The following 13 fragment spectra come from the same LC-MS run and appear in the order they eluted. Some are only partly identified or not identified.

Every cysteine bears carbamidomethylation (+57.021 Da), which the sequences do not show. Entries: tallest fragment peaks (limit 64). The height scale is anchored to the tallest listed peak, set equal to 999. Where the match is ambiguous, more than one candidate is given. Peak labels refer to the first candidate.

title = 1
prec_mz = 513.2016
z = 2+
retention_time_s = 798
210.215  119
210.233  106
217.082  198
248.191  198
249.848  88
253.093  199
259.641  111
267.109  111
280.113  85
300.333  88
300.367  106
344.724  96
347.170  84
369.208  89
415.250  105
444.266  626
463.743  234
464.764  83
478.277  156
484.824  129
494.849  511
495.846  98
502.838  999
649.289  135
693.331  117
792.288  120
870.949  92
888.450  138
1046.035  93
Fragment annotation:
248.191 → y2
649.289 → y5
217.082 → b2
792.288 → y6-NH3
Candidates, best first:
* SECFSS(+79.97)PK(+4.03), uncertain
* SECFS(+79.97)SPK(+4.03), outside chance
The site of the modification is ambiguous.

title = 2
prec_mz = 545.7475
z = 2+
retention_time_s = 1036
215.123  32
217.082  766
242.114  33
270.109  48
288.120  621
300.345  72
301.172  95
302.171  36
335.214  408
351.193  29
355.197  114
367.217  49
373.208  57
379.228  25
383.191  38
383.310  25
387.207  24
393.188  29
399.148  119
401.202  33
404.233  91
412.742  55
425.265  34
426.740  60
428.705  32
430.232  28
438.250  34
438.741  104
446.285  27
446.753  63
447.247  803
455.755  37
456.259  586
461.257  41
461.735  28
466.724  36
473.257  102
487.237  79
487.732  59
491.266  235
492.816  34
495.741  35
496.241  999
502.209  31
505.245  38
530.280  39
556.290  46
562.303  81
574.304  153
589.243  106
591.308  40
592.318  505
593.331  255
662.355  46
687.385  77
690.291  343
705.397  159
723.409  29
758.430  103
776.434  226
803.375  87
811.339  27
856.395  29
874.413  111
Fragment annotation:
335.214 → y3
502.209 → y4
589.243 → y5
690.291 → y6
803.375 → y7
874.413 → y8
217.082 → b2
288.120 → b3
401.202 → b4
404.233 → y4-H3PO4
491.266 → y5-H3PO4
592.318 → y6-H3PO4
705.397 → y7-H3PO4
393.188 → y7-H2O(2+)
776.434 → y8-H3PO4
856.395 → y8-H2O
428.705 → y8-H2O(2+)
270.109 → b3-H2O
383.191 → b4-H2O
373.208 → a4
302.171 → int(LTS)
Candidates, best first:
* TDALTSS(+79.97)PGR(+6.02), secure

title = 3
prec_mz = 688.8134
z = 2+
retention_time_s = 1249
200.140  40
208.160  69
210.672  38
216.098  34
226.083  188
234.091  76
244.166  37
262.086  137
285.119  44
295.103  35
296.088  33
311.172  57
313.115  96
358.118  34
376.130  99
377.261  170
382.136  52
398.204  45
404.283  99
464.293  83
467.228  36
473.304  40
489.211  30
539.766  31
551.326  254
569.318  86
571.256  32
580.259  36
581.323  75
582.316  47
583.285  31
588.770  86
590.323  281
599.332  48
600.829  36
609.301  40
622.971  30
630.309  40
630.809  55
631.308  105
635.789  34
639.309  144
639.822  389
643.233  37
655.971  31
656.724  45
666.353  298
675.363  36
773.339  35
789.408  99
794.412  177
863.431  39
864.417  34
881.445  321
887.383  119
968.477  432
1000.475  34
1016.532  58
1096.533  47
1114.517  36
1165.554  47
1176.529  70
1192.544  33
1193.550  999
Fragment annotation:
377.261 → y3
464.293 → y4
551.326 → y5
666.353 → y6
794.412 → y7
881.445 → y8
968.477 → y9
1096.533 → y10
863.431 → y8-H2O
864.417 → y8-NH3
539.766 → y10-H2O(2+)
1165.554 → y11-H3PO4
583.285 → y11-H3PO4(2+)
311.172 → b3-H3PO4
398.204 → b4-H3PO4
639.822 → p-H3PO4(2+)
Candidates, best first:
* LS(+79.97)QSSQDSSPVR(+6.02), secure

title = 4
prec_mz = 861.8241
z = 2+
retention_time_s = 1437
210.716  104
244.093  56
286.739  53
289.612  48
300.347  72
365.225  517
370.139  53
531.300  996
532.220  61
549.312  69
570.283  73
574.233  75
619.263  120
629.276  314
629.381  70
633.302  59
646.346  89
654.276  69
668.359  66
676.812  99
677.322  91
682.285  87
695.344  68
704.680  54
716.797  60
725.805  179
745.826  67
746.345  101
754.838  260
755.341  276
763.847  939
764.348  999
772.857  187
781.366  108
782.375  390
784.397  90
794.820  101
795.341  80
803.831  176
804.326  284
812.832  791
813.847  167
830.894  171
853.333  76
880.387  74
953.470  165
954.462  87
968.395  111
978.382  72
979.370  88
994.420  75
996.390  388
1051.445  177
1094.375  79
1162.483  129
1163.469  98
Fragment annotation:
365.225 → y3
532.220 → y4
629.276 → y5
880.387 → y8
994.420 → y9
1051.445 → y10
619.263 → y11(2+)
1094.375 → b11
531.300 → y5-H3PO4
668.359 → y6-H3PO4
953.470 → y10-H3PO4
570.283 → y11-H3PO4(2+)
682.285 → y13-H3PO4(2+)
725.805 → y14-H3PO4(2+)
244.093 → b3-H2O
574.233 → b6-H3PO4
996.390 → b11-H3PO4
812.832 → p-H3PO4(2+)
Candidates, best first:
* SSSGS(+79.97)WGNGGHPS(+79.97)PSR(+6.02), probable
* SSS(+79.97)GSWGNGGHPS(+79.97)PSR(+6.02), outside chance
The site of the modification is ambiguous.

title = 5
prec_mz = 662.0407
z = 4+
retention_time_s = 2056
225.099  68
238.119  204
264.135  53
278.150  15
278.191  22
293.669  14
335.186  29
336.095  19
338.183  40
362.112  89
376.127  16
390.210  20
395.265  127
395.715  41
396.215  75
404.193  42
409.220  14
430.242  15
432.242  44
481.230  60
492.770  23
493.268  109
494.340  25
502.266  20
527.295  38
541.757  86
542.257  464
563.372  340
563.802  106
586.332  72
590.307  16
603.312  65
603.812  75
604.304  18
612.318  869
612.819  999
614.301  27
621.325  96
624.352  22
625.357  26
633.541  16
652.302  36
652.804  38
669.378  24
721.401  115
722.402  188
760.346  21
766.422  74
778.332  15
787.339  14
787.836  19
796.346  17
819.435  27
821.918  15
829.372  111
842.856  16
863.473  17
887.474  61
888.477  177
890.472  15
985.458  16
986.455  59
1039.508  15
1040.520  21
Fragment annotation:
390.210 → y3
586.332 → y5
293.669 → y5(2+)
481.230 → y8(2+)
225.099 → b2
338.183 → b3
409.220 → b4
796.346 → b7
842.856 → b15(2+)
335.186 → y6-H3PO4(2+)
766.422 → y7-H3PO4
863.473 → y8-H3PO4
432.242 → y8-H3PO4(2+)
778.332 → b7-H2O
Candidates, best first:
* SHLAEEEGEDKEDSQPPT(+79.97)PVSQR, probable

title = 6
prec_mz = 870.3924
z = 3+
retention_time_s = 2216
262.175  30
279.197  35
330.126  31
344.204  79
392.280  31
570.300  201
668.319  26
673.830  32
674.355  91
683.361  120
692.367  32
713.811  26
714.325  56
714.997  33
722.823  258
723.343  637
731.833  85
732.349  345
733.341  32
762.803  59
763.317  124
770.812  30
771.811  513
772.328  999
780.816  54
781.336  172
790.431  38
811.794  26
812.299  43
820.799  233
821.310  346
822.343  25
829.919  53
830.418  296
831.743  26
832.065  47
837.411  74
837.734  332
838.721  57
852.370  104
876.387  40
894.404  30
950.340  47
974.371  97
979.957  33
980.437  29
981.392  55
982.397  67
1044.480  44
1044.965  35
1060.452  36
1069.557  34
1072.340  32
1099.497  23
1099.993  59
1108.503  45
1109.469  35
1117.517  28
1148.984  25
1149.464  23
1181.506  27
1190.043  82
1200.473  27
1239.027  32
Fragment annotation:
279.197 → y2
392.280 → y3
1069.557 → y8
830.418 → y13(2+)
1239.027 → y19(2+)
668.319 → b5
950.340 → b7
770.812 → b12(2+)
981.392 → b15(2+)
262.175 → y2-NH3
979.957 → y16-H3PO4(2+)
1044.480 → y17-H3PO4(2+)
1108.503 → y18-H3PO4(2+)
1148.984 → y18-NH3(2+)
1190.043 → y19-H3PO4(2+)
852.370 → b7-H3PO4
1060.452 → b17-H3PO4(2+)
837.734 → p-H3PO4(3+)
Candidates, best first:
* K(+4.03)YQEDS(+79.97)DPER(+6.02)SDYEEQQLQK(+4.03), secure

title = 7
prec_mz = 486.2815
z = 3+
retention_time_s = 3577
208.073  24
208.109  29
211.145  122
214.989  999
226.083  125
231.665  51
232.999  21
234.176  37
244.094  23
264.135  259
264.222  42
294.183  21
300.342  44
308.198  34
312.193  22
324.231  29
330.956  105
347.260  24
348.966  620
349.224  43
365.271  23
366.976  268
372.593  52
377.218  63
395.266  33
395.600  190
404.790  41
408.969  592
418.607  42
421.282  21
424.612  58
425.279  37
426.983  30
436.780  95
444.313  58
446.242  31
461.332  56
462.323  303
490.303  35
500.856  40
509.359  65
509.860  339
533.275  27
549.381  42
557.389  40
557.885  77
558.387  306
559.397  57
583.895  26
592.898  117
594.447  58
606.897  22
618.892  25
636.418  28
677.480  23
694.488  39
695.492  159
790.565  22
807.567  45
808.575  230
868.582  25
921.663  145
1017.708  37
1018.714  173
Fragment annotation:
264.222 → y2
365.271 → y3
462.323 → y4
231.665 → y4(2+)
594.447 → y5
695.492 → y6
808.575 → y7
404.790 → y7(2+)
921.663 → y8
461.332 → y8(2+)
1018.714 → y9
509.860 → y9(2+)
558.387 → y10(2+)
372.593 → y10(3+)
347.260 → y3-H2O
444.313 → y4-H2O
677.480 → y6-H2O
790.565 → y7-H2O
500.856 → y9-H2O(2+)
549.381 → y10-H2O(2+)
592.898 → y11-H3PO4(2+)
636.418 → y12-H3PO4(2+)
244.094 → b3-H3PO4
294.183 → int(PTL-H2O)
308.198 → int(PPI)
312.193 → int(PTL)
324.231 → int(PIL)
421.282 → int(PPIL)
425.279 → int(PILT)
Candidates, best first:
* SSS(+79.97)PPILTK(+4.03)PTLK(+4.03), probable

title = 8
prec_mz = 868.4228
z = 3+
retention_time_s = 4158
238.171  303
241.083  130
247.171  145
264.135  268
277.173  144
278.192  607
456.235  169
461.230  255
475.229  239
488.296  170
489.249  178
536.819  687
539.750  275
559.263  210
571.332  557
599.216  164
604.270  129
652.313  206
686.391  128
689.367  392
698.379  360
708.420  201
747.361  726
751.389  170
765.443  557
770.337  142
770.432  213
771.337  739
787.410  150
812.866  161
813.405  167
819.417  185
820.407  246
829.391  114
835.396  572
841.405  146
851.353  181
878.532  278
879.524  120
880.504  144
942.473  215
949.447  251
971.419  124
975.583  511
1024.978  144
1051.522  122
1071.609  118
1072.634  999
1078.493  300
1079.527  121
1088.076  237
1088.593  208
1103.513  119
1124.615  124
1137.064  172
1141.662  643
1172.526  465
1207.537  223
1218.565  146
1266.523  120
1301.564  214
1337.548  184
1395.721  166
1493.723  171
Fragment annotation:
238.171 → y2
708.420 → y7
765.443 → y8
878.532 → y9
975.583 → y10
488.296 → y10(2+)
1072.634 → y11
536.819 → y11(2+)
686.391 → y13(2+)
1141.662 → y12-H3PO4
571.332 → y12-H3PO4(2+)
1218.565 → b24-NH3(2+)
Candidates, best first:
* GAWGNNM(+15.99)NSGLNK(+4.03)S(+79.97)PPLGGAQTISK(+4.03), favoured
* GAW(+15.99)GNNMNSGLNK(+4.03)S(+79.97)PPLGGAQTISK(+4.03), outside chance
* GAWGNNM(+15.99)NS(+79.97)GLNK(+4.03)SPPLGGAQTISK(+4.03), outside chance
The site of the modification is ambiguous.

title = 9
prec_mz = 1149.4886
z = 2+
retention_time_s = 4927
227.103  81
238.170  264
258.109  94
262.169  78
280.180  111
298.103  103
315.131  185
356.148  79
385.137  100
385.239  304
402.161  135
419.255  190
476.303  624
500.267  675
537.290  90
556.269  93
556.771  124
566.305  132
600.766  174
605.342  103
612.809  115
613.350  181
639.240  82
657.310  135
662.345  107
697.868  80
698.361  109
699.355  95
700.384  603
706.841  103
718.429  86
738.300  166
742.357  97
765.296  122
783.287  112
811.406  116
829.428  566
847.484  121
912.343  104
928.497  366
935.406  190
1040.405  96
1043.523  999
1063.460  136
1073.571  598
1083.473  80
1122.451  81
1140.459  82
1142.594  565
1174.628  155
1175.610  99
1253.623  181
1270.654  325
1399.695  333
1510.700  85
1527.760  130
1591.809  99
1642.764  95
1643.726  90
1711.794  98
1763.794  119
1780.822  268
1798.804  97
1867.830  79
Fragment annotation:
238.170 → y2
385.239 → y3
500.267 → y4
613.350 → y5
700.384 → y6
829.428 → y7
928.497 → y8
1043.523 → y9
1142.594 → y10
1270.654 → y11
1399.695 → y12
1527.760 → y13
315.131 → b3
402.161 → b4
1253.623 → y11-NH3
1711.794 → y15-H3PO4
298.103 → b3-NH3
385.137 → b4-NH3
258.109 → int(QE)
Candidates, best first:
* GQESSS(+79.97)DQEQVDVESIDFSK(+4.03), uncertain
* GQESS(+79.97)SDQEQVDVESIDFSK(+4.03), uncertain
The site of the modification is ambiguous.

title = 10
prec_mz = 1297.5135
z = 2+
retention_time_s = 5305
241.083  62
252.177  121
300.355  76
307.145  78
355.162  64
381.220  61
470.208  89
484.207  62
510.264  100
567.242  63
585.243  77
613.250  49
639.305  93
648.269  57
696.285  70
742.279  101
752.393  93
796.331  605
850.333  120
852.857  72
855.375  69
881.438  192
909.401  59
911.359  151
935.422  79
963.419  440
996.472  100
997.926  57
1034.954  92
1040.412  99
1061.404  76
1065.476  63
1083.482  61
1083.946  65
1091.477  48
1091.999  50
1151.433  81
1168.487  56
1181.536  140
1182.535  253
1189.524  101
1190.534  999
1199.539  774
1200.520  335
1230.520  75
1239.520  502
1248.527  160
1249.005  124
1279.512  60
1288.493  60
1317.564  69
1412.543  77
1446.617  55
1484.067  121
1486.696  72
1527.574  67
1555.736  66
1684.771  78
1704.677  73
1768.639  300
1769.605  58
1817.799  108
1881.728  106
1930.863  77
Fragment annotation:
252.177 → y2
381.220 → y3
510.264 → y4
639.305 → y5
752.393 → y6
881.438 → y7
996.472 → y8
1182.535 → y9
1486.696 → y12
1555.736 → y13-H3PO4
1684.771 → y14-H3PO4
1083.946 → y18-H3PO4(2+)
585.243 → b6-H3PO4
1248.527 → p-H3PO4(2+)
1288.493 → p-H2O(2+)
Candidates, best first:
* ESLGS(+79.97)EEES(+79.97)GK(+4.03)DWDELEEEAR(+6.02), favoured
* ES(+79.97)LGSEEES(+79.97)GK(+4.03)DWDELEEEAR(+6.02), outside chance
The site of the modification is ambiguous.

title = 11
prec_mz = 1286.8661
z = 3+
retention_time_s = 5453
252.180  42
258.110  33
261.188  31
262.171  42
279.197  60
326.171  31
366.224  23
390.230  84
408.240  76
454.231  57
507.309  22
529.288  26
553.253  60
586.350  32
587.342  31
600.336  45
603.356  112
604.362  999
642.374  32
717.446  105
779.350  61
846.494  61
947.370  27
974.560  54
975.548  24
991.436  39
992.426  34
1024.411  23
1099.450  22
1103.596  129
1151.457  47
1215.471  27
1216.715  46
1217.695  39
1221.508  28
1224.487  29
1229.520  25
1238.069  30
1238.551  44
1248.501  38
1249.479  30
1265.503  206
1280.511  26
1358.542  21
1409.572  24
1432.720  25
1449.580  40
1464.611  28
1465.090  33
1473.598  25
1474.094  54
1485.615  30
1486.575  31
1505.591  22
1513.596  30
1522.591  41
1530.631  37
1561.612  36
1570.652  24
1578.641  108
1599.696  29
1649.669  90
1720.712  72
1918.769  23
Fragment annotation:
279.197 → y2
408.240 → y3
507.309 → y4
604.362 → y5
717.446 → y6
846.494 → y7
1103.596 → y9
553.253 → b5
779.350 → b7
991.436 → b9
1151.457 → b10
1265.503 → b11
1449.580 → b13
1578.641 → b14
1649.669 → b15
1720.712 → b16
261.188 → y2-H2O
262.171 → y2-NH3
390.230 → y3-H2O
586.350 → y5-H2O
587.342 → y5-NH3
1561.612 → b14-NH3
1918.769 → b18-H3PO4
1024.411 → b19-H3PO4(2+)
1522.591 → b27-H3PO4(2+)
258.110 → int(EQ)
326.171 → int(PVE)
454.231 → int(PVEQ)
Candidates, best first:
* NGFPHPEPDCNPSEAAS(+79.97)EESNS(+79.97)EIEQEIPVEQK(+4.03), uncertain
* NGFPHPEPDCNPSEAAS(+79.97)EES(+79.97)NSEIEQEIPVEQK(+4.03), outside chance
* NGFPHPEPDCNPSEAASEES(+79.97)NS(+79.97)EIEQEIPVEQK(+4.03), outside chance
The site of the modification is ambiguous.

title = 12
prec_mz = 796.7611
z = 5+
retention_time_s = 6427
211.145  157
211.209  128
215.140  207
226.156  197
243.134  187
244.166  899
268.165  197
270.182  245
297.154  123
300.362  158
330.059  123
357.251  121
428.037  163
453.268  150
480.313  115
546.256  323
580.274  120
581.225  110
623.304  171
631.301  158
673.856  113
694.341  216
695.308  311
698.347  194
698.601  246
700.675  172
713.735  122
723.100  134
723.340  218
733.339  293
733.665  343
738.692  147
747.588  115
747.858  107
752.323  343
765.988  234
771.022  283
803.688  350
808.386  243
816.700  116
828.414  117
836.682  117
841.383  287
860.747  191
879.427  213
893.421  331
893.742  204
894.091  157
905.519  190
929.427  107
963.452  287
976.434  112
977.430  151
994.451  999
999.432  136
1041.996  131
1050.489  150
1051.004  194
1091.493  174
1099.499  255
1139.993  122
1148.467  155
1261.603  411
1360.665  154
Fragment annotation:
244.166 → y2
357.251 → y3
905.519 → y8
453.268 → y8(2+)
999.432 → y16(2+)
243.134 → b2
623.304 → b6
694.341 → b7
808.386 → b8
879.427 → b9
994.451 → b10
1091.493 → b11
1261.603 → b13
1360.665 → b14
226.156 → y2-H2O
1148.467 → y19-H3PO4(2+)
976.434 → b10-H2O
977.430 → b10-NH3
215.140 → a2
268.165 → int(PLG)
270.182 → int(LGV)
580.274 → int(PPEANA)
Candidates, best first:
* LEGPPEANADPLGVLINS(+79.97)DS(+79.97)ES(+79.97)DKEEKPQHSVIPK, favoured

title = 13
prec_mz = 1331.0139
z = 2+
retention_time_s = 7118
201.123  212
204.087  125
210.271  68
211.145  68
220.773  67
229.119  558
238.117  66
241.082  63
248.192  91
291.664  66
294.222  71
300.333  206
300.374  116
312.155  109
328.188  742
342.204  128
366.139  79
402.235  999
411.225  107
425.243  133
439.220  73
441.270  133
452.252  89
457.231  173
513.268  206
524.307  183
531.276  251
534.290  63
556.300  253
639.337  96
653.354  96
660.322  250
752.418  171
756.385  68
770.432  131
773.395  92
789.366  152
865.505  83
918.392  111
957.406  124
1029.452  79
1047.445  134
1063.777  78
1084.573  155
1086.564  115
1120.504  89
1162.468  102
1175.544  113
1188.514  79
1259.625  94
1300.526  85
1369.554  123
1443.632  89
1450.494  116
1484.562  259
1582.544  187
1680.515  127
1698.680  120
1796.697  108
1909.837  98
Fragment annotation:
402.235 → y4
531.276 → y5
660.322 → y6
789.366 → y7
1047.445 → y9
1162.468 → y10
229.119 → b2
328.188 → b3
441.270 → b4
556.300 → b5
770.432 → b7
513.268 → y5-H2O
1029.452 → y9-H2O
1680.515 → y14-H3PO4
752.418 → b7-H2O
865.505 → b8-H2O
201.123 → a2
342.204 → int(EVI)
457.231 → int(EVID)
Candidates, best first:
* VEVIDLTIDS(+79.97)S(+79.97)S(+79.97)DEEEEEPSAK, probable

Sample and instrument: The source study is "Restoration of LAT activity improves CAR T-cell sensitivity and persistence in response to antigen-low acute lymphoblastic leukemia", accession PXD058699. Sample organism: Homo sapiens. SDS/TCEP lysis, SP3 digestion with Lys-C/trypsin, TiO2 then Fe-NTA phosphopeptide enrichment, high-pH C18 fractionation into 12 concatenated fractions; SILAC (light/medium/heavy) analysed on Q Exactive HF-X. The sample: strain: Jurkat (CD22BBz CAR clone) co-incubated with NALM6; material: cells; time: 15 min co-incubation; extract: phosphopeptides (TiO2 and Fe-NTA enrichment); fraction: high pH fraction 6. The peptides come from proteins digested with trypsin. MS/MS on Q Exactive HF-X, fragmentation by HCD.